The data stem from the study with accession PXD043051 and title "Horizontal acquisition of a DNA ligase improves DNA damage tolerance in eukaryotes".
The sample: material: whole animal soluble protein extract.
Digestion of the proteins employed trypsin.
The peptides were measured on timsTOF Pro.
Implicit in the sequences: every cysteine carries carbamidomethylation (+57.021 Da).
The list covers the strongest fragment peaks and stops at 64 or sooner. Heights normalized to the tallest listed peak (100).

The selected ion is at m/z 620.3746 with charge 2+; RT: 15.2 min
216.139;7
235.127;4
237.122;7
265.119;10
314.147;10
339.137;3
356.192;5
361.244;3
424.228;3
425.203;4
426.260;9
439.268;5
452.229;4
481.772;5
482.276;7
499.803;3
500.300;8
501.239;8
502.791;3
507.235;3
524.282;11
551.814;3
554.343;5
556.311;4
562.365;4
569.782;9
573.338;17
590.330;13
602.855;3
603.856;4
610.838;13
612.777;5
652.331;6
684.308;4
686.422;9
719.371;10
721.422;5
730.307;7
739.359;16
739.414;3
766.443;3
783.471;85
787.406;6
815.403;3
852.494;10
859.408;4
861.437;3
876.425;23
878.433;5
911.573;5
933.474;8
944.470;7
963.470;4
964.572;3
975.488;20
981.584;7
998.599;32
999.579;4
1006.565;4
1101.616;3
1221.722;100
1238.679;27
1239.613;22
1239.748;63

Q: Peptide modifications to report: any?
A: No.

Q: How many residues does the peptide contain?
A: It contains 11 residues.

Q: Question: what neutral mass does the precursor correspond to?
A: 1238.735 Da, the result of (m/z minus 1.00728) times 2.

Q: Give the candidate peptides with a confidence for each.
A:
- QISKPLANQIK (99%)

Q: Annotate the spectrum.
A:
314.15	internal-ANQ
356.19	internal-NQI
439.27	b4-H2O
481.77	b9-H2O²⁺
499.80	y9²⁺
524.28	internal-PLANQ
556.31	y5-NH3
573.34	y5
686.42	y6
721.42	b7-NH3
766.44	y7-NH3
783.47	y7
852.49	b8
911.57	y8
998.60	y9
1239.75	precursor

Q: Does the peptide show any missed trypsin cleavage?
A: Zero.

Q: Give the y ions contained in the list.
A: y5, y6, y7, y8 and y9.

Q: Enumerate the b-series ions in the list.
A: b8.

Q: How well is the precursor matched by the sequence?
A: The expected m/z is 620.3746, making the error 0.0 ppm.